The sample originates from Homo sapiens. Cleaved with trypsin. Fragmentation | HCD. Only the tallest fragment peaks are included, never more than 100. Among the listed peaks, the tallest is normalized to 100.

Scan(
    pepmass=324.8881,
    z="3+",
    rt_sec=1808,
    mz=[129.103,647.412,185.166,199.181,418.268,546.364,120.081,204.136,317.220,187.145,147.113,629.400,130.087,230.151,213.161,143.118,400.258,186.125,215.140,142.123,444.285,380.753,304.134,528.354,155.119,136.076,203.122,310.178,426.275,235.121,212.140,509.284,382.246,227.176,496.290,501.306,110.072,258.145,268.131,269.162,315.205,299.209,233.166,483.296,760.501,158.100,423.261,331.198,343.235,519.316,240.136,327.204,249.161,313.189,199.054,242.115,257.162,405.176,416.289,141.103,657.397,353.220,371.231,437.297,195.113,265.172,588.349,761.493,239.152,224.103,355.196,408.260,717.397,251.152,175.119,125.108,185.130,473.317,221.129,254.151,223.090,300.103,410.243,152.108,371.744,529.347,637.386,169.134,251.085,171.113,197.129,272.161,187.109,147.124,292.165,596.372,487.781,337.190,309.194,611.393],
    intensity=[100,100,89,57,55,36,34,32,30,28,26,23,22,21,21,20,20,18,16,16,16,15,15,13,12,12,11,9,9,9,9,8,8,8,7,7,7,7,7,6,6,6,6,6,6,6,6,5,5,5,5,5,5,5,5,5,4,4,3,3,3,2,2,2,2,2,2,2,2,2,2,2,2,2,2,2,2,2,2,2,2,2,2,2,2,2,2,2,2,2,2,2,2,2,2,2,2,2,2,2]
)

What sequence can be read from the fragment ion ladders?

For precursor m/z 324.8881 and charge 3+: neutral mass 971.642 Da.

In the y series, reading runs from the C-terminus and begins at water plus a proton (19.018):
y1 147.113: +128.095 = K
y2 204.136: +57.023 = G
y3 317.220: +113.084 = L/I
y4 418.268: +101.048 = T
y5 546.364: +128.096 = K
y6 647.412: +101.048 = T
y7 760.501: +113.089 = L/I
Intact peptide (MH+) less the final y ion: 212.15 = a gap (could be L/I + V, in either order)

Putting the steps together: {212.15}LTKTLGK. This is not a full sequence. L = Leu or Ile.

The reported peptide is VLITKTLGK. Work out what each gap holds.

Gap 212.15 -> VL (212.152)
The whole peptide comes to 971.638 Da, against 971.642 measured.

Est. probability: 0.99
Ions assigned: y1-H2O at 129.103, y6 at 647.412, a2 at 185.166, int. LI-CO at 199.181, y4 at 418.268, y5 at 546.364, y2 at 204.136, y3 at 317.220, int. IT-CO at 187.145, y1 at 147.113, y6-H2O at 629.400, y1-NH3 at 130.087, int. TK at 230.151, b2 at 213.161, int. LG-CO at 143.118, y4-H2O at 400.258, y2-H2O at 186.125, int. IT at 215.140, int. ITKT at 444.285, y7++ at 380.753, y5-H2O at 528.354, int. TK-H2O at 212.140, int. LI at 227.176, y6-H2O++ at 315.205, y3-H2O at 299.209, y7 at 760.501, int. TKT at 331.198, int. ITK at 343.235, int. TKT-H2O at 313.189, y8++ at 437.297, y5-NH3++ at 265.172, int. TLG-H2O at 254.151, y7-H2O++ at 371.744, int. LG at 171.113, int. IT-H2O at 197.129, int. TLG at 272.161, y2-NH3 at 187.109